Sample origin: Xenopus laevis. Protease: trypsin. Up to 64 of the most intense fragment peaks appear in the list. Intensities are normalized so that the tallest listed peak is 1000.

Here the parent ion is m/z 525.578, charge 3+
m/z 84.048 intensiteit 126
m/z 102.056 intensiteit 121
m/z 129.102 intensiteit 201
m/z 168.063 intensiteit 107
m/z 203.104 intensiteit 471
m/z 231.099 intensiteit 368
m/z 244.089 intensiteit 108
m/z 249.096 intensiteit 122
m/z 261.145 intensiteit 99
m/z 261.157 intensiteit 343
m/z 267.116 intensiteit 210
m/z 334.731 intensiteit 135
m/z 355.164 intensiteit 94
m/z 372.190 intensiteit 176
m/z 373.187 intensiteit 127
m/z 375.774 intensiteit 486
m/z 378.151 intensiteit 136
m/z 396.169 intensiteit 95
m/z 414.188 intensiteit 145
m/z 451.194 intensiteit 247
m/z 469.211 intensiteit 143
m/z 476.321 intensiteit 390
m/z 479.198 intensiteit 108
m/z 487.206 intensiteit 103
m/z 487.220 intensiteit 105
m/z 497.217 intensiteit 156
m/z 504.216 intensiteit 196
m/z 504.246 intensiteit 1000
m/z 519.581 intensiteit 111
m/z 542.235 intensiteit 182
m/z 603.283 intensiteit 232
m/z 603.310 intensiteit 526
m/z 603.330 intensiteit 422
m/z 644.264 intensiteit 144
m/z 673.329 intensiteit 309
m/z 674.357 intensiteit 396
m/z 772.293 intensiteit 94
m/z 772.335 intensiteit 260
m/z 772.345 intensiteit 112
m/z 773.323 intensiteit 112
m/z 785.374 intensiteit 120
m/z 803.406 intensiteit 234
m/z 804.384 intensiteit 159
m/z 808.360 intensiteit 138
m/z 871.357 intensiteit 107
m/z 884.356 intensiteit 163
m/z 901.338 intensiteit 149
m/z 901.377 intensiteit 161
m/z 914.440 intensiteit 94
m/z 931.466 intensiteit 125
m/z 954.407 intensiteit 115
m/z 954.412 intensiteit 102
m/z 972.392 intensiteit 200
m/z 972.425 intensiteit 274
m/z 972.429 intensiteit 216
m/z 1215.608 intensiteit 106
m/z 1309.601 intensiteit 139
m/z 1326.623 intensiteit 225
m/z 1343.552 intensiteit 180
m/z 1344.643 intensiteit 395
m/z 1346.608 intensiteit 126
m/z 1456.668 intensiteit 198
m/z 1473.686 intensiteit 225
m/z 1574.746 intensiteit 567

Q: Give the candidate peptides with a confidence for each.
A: TEEHFQEAVNENK 99%

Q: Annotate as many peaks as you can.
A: y(2) = 261.157 | y(4) = 504.246 | y(5) = 603.310 | y(6) = 674.357 | y(7) = 803.406 | y(8) = 931.466 | y(10) = 1215.608 | y(11) = 1344.643 | y(12) = 1473.686 | b(2) = 231.099 | b(4) = 497.217 | b(4)(2+) = 249.096 | b(5) = 644.264 | b(6) = 772.335 | b(7) = 901.377 | b(7)(2+) = 451.194 | b(8) = 972.392 | y(1)-18 = 129.102 | y(3)-18 = 372.190 | y(3)-17 = 373.187 | y(4)-17 = 487.220 | y(7)-18 = 785.374 | y(8)-17 = 914.440 | y(11)-18 = 1326.623 | y(12)-17 = 1456.668 | b(4)-18 = 479.198 | b(6)-17(2+) = 378.151 | b(7)-17 = 884.356 | b(8)-18 = 954.407 | a(2) = 203.104 | a(4) = 469.211 | precursor-18(3+) = 519.581 | precursor = 1574.746 | int. EH = 267.116 | int. EHF-18 = 396.169 | int. EHF = 414.188 | int. EHFQ = 542.235 | imm(E-18) = 84.048 | imm(E) = 102.056

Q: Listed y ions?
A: y2, y4, y5, y6, y7, y8, y10, y11 and y12.

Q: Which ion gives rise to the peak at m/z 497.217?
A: The peak at m/z 497.217 is assigned to b(4), which represents the first 4 residues (TEEH), charge 1+.